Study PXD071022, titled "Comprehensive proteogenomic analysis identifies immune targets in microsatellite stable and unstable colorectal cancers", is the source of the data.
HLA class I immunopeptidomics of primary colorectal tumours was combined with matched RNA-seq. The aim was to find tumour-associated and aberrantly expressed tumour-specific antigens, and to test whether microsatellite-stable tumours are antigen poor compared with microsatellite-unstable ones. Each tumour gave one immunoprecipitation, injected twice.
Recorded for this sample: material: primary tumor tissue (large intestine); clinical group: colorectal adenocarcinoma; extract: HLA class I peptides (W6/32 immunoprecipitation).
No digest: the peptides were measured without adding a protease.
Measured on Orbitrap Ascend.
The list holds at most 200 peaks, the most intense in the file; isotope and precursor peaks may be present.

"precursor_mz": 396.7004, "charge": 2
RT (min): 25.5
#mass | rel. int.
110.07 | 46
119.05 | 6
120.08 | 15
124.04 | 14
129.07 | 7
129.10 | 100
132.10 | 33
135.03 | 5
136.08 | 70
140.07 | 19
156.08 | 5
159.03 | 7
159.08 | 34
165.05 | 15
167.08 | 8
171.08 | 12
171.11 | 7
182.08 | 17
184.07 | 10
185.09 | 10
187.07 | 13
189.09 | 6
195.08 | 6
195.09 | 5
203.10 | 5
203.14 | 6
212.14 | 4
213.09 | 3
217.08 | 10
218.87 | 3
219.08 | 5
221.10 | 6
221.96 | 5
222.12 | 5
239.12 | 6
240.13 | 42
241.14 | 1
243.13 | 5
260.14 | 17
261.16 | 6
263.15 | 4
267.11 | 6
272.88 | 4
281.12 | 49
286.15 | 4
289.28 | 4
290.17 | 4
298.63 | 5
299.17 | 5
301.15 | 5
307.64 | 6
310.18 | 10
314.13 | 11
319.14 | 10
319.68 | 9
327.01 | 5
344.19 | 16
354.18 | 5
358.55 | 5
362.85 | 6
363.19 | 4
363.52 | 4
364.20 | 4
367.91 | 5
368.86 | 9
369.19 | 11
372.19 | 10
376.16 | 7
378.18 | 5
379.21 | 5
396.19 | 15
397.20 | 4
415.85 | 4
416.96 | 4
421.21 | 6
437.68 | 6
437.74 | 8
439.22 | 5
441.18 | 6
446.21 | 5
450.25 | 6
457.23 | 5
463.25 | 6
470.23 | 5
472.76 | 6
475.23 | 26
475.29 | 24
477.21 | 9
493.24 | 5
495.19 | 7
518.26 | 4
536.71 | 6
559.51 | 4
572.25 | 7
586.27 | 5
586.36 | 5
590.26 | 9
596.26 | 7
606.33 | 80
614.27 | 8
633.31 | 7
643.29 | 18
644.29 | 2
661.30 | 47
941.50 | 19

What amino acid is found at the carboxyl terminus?
The residue is leucine or isoleucine (L/I).

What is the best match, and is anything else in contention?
{"GEMKGSAI": "confident"}

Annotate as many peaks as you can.
y1: 132.10
y2: 203.14
y3: 290.17
y5: 475.29
y6: 606.33
b2: 187.07
b4: 446.21
b6: 590.26
b7: 661.30
b6-H2O: 572.25
b7-H2O: 643.29
a2: 159.08
a7: 633.31
int(KGSA): 344.19
b7-H2O 13C: 644.29
Further peaks fit a co-eluting peptide: PTDMEHTGHY (3+, m/z 396.50): y1 182.08, b3 314.13, y2 319.14, y3 376.16, y4 477.21, y5 614.27